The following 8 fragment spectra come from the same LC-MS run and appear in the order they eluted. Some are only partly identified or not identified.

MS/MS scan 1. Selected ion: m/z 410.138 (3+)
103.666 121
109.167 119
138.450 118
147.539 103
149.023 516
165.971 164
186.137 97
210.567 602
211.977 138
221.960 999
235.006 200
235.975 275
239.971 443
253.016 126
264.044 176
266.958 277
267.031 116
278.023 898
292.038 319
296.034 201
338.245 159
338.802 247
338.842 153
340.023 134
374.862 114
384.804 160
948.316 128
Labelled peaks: none
Match: unknown

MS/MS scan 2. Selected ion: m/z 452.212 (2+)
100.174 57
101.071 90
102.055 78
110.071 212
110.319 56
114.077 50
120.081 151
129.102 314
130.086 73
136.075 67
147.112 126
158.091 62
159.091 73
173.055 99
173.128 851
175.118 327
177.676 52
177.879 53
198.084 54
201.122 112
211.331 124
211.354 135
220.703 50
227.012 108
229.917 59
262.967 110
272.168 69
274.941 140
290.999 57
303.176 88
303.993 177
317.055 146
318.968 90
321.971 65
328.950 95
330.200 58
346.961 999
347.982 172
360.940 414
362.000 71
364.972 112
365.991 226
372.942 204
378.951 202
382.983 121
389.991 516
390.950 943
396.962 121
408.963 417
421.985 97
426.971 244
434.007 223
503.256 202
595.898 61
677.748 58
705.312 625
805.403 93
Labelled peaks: none
Match: not identified

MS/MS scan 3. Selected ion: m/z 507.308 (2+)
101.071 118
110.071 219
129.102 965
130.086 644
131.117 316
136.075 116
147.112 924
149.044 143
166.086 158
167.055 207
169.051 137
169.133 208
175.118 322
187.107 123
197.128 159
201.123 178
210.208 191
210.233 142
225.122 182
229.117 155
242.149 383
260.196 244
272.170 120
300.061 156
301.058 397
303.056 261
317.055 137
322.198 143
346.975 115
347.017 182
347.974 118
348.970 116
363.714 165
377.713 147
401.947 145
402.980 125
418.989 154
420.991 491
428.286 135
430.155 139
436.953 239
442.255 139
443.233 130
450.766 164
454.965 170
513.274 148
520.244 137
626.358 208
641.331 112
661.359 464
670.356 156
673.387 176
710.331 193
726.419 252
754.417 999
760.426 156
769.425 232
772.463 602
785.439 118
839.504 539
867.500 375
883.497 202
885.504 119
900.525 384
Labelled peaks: none
Match: unassigned

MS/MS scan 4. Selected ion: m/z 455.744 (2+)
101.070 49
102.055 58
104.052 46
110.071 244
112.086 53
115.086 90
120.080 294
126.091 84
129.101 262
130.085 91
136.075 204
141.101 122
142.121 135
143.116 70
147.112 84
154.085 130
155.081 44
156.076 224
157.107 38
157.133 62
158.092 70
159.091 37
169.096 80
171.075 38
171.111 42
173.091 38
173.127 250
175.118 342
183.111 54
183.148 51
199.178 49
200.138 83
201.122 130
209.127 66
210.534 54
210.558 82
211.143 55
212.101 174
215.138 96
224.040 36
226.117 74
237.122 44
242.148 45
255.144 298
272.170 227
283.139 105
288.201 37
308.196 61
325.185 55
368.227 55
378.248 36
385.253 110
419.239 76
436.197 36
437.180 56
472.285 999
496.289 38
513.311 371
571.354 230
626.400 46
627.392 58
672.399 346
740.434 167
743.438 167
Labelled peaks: none
Match: not identified

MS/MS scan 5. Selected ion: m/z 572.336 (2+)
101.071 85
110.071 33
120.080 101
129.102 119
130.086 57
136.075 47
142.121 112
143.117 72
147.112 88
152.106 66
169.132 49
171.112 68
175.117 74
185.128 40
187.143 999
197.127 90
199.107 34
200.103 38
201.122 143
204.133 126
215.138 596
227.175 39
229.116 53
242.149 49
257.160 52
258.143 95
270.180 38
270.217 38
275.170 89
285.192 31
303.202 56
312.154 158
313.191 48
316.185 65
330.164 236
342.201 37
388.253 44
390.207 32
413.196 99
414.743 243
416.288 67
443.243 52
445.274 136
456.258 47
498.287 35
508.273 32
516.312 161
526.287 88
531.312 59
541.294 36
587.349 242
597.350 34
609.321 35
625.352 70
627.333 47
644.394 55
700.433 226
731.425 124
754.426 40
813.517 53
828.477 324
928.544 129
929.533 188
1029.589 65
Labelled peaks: none
Match: unknown

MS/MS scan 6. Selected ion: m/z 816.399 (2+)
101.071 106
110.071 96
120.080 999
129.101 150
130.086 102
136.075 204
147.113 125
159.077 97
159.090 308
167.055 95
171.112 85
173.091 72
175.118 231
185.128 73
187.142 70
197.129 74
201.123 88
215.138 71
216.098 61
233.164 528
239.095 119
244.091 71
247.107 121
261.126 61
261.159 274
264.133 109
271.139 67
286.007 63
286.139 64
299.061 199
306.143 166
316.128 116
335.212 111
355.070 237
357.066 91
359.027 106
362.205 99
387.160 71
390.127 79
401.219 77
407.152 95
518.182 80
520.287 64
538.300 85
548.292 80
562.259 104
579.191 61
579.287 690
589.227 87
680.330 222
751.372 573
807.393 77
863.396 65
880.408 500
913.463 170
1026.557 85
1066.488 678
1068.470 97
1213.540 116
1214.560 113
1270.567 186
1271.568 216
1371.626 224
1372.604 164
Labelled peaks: none
Match: unknown

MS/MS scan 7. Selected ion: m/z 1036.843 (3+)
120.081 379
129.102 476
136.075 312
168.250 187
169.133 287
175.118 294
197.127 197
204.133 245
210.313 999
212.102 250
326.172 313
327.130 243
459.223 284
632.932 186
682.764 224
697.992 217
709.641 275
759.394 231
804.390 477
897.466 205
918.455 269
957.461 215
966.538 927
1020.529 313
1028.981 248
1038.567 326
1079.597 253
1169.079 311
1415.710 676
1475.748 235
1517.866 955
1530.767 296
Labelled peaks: none
Match: unidentified

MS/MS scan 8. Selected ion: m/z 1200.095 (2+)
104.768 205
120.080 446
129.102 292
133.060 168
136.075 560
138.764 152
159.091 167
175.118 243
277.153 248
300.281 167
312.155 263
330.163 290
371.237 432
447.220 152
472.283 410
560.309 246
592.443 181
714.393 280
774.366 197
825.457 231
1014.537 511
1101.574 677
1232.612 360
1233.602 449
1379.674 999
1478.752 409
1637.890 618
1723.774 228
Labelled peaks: y1 +R 175.118; y3 +PV 371.237; y4 +T 472.283; y6 +EI 714.393; y10 1014.537; y11 +S 1101.574; y12 +M 1232.612; y13 +F 1379.674; y14 +V 1478.752; b3 +ESL 330.163; b3-H2O 312.155; b7-H2O 774.366; internal LY 277.153; imm(F) 120.080; imm(Y) 136.075
Match: ESLYLADEVFMSGTAAEITPVR
Posterior probability: 90%

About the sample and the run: enzyme=trypsin. These spectra were measured on Q Exactive HF-X.